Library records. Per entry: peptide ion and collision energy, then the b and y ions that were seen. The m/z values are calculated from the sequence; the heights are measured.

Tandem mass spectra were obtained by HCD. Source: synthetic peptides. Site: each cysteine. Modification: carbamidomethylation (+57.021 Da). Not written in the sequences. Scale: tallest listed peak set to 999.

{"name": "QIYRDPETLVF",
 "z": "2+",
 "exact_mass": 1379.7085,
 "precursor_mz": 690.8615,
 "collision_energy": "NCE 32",
 "peak_list": [[166.086,519,"y1"],[242.150,180,"b2"],[265.155,420,"y2"],[405.213,50,"b3"],[451.722,90,"b7^2"],[502.246,240,"b8^2"],[561.314,70,"b4"],[676.341,270,"b5"],[902.437,350,"b7"],[1003.484,839,"b8"],[1116.568,999,"b9"],[1139.573,150,"y9"],[1215.637,120,"b10"],[1252.657,70,"y10"]]}

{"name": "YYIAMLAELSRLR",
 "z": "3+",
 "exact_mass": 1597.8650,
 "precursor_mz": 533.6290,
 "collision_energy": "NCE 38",
 "peak_list": [[175.119,180,"y1"],[288.203,50,"y2"],[322.714,60,"y5^2"],[327.134,220,"b2"],[422.754,70,"y7^2"],[440.218,20,"b3"],[444.304,10,"y3"],[479.296,180,"y8^2"],[531.336,30,"y4"],[544.816,310,"y9^2"],[580.334,859,"y10^2"],[636.876,999,"y11^2"],[644.420,50,"y5"],[718.408,280,"y12^2"],[773.463,50,"y6"],[844.500,100,"y7"],[957.584,50,"y8"],[1088.625,20,"y9"],[1159.662,20,"y10"]]}

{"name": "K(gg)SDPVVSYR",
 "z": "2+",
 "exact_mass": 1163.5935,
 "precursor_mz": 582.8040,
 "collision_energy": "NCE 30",
 "peak_list": [[175.119,50,"y1"],[330.177,120,"b2"],[338.182,50,"y2"],[360.706,20,"y6^2"],[425.214,350,"y3"],[445.204,270,"b3"],[524.283,190,"y4"],[623.351,40,"y5"],[641.325,60,"b5"],[720.404,999,"y6"],[740.394,90,"b6"],[827.426,20,"b7"],[835.431,440,"y7"],[922.463,300,"y8"],[990.489,10,"b8"]]}

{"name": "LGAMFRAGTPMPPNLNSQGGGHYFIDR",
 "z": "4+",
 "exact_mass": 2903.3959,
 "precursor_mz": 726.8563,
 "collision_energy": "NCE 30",
 "peak_list": [[171.113,50,"b2"],[175.119,110,"y1"],[242.150,30,"b3"],[290.146,20,"y2"],[403.230,20,"y3"],[425.714,30,"y6^2"],[453.237,20,"b9^2"],[501.763,40,"b10^2"],[511.246,20,"y9^2"],[550.298,80,"y4"],[558.938,80,"y15^3"],[567.283,20,"b11^2"],[591.289,999,"y16^3"],[618.791,30,"y11^2"],[667.320,20,"y18^3"],[675.813,50,"y12^2"],[713.362,80,"y5"],[732.355,40,"y13^2"],[789.376,60,"y14^2"],[804.419,20,"b8"],[837.903,250,"y15^2"],[844.745,10,"y23^3"],[850.421,30,"y6"],[878.437,70,"b17^2"],[886.429,599,"y16^2"],[905.466,160,"b9"],[931.111,20,"y26^3"],[951.949,20,"y17^2"],[964.464,20,"y8"],[1002.519,10,"b10"],[1021.485,70,"y9"],[1133.559,300,"b11"],[1149.544,20,"y10"],[1236.576,30,"y11"],[1350.619,20,"y12"]]}

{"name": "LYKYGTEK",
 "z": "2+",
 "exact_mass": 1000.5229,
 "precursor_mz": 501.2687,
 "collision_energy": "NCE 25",
 "peak_list": [[147.113,150,"y1"],[276.155,20,"y2"],[277.155,330,"b2"],[363.195,310,"y6^2"],[363.695,70,"b6^2"],[377.203,20,"y3"],[405.250,40,"b3"],[434.225,140,"y4"],[444.727,370,"y7^2"],[568.313,60,"b4"],[597.288,509,"y5"],[725.383,999,"y6"],[726.382,300,"b6"],[855.425,100,"b7"],[888.446,330,"y7"]]}

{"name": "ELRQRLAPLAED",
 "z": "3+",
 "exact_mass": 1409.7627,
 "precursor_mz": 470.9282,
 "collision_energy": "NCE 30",
 "peak_list": [[134.045,390,"y1"],[263.087,30,"y2"],[342.201,20,"b5^2"],[434.262,140,"b7^2"],[482.788,40,"b8^2"],[539.330,549,"b9^2"],[574.849,999,"b10^2"],[639.370,699,"b11^2"]]}